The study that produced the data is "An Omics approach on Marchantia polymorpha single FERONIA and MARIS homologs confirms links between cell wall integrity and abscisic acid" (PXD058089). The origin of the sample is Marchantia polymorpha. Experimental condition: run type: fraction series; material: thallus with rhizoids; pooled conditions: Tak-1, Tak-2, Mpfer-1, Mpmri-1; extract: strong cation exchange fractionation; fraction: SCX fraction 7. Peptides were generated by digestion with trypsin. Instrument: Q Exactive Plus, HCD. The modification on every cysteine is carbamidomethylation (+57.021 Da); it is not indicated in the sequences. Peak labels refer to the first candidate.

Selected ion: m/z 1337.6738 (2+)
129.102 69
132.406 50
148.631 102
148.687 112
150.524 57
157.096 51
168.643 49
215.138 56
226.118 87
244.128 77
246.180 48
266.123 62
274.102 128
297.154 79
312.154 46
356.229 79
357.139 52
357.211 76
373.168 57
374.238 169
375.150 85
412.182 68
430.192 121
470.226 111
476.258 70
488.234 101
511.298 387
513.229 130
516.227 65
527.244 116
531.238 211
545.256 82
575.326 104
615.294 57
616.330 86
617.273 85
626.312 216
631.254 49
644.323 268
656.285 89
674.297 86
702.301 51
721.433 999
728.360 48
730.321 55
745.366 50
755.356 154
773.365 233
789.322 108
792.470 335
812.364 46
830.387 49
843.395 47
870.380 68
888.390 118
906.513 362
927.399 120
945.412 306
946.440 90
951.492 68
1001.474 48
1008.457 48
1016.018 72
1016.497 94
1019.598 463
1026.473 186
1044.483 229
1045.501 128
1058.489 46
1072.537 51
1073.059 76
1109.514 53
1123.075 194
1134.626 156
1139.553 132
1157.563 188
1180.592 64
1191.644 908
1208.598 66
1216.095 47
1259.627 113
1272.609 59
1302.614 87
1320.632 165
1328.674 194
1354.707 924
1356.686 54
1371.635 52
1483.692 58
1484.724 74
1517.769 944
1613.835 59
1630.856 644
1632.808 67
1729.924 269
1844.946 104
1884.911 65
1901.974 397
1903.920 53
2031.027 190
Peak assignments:
721.433 → y6
1517.769 → y13
1354.707 → y12
1191.644 → y11
1630.856 → y14
1019.598 → y9
1901.974 → y17
511.298 → y4
906.513 → y8
792.470 → y7
945.412 → b10
1729.924 → y15
644.323 → b7
773.365 → b8
1044.483 → b11
626.312 → b7-H2O
531.238 → b6
1328.674 → p-H2O^2
1123.075 → y20^2
2031.027 → y18
1157.563 → b12
1026.473 → b11-H2O
374.238 → y3
1320.632 → b13
1134.626 → y10
755.356 → b8-H2O
1139.553 → b12-H2O
513.229 → b6-H2O
274.102 → internal SAD
430.192 → b5
927.399 → b10-H2O
1259.627 → y23^2
575.326 → internal PIHQV
1844.946 → y16
226.118 → b3-H2O
1302.614 → b13-H2O
616.330 → a7
375.150 → internal SADT
297.154 → b4-H2O
356.229 → y3-H2O
244.128 → b3
357.211 → y3-NH3
1016.018 → y18^2
476.258 → internal PIHQ
129.102 → a2
412.182 → b5-H2O
951.492 → y17^2
1180.592 → y21^2
266.123 → internal HQ
1613.835 → y14-NH3
1483.692 → b14
373.168 → internal VSAD
215.138 → internal TL
157.096 → b2
745.366 → a8
830.387 → b9
246.180 → y2
Peptide: GVSADTLEGDVLYYGDINAPIHQVK
Assignment confidence: firm, 99%
Modified residues: none | Molecular formula: C119H184N30O40 | Precursor error: +1.7 ppm | Share of listed intensity explained: 80% | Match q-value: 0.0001 | Precursor neutral mass: 2673.333 Da | Order taken from the database: G1-V2, P20-I21, V24-K25